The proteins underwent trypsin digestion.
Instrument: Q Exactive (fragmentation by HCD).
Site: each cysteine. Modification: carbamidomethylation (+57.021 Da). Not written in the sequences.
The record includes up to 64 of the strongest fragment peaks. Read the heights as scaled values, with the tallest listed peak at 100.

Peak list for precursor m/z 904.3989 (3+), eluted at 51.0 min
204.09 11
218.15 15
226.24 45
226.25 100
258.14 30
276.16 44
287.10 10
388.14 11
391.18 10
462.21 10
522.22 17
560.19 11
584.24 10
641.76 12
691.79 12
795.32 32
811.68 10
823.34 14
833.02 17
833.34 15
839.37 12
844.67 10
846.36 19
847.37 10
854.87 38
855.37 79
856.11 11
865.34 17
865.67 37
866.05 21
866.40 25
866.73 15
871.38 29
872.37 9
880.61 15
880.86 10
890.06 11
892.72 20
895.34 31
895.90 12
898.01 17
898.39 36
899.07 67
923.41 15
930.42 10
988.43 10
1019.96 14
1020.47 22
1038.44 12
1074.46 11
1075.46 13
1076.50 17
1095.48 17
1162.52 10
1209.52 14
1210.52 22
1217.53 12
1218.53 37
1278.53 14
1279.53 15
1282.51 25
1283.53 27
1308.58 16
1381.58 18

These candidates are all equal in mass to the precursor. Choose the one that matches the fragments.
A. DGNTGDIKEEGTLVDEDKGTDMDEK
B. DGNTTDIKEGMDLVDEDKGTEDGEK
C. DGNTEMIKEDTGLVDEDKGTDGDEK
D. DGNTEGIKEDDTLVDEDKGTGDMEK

Answer: A (DGNTGDIKEEGTLVDEDKGTDMDEK). Matched b and y ions stand at 21 for A, 5 for B, 7 for C and 7 for D.

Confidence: secure, 99%
Ions assigned: 276.16 is y2, 391.18 is y3, 522.22 is y4, 795.32 is y7, 923.41 is y8, 462.21 is y8++, 1038.44 is y9, 584.24 is y10++, 1282.51 is y11, 641.76 is y11++, 1381.58 is y12, 1019.96 is y18++, 1076.50 is y19++, 1162.52 is y21++, 866.05 is y24+++, 287.10 is b3, 388.14 is b4, 560.19 is b6, 930.42 is b9, 1217.53 is b12, 1095.48 is b21++, 1218.53 is b23++, 258.14 is y2-H2O, 1209.52 is b23-H2O++, 898.39 is p-H2O+++, 1020.47 is y18++ isotope